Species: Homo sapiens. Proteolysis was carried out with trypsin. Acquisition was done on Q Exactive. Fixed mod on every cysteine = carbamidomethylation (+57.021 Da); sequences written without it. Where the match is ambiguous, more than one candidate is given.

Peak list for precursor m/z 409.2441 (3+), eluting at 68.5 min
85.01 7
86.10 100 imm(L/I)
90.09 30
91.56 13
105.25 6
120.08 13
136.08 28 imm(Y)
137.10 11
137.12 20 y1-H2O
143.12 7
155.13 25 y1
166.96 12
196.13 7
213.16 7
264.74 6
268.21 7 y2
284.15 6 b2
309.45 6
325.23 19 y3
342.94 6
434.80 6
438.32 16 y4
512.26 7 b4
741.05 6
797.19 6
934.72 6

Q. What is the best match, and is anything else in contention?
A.
- M(ox)K(+8)LDYILGLK(+8) - confident, 99%

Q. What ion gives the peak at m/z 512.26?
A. The ion b4 gives the peak at m/z 512.26; it corresponds to the first 4 residues (MKLD), charge 1+.

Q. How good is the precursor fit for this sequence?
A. The m/z calculates to 409.2447, so the error is -1.5 ppm.

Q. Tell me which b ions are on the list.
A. b2 and b4.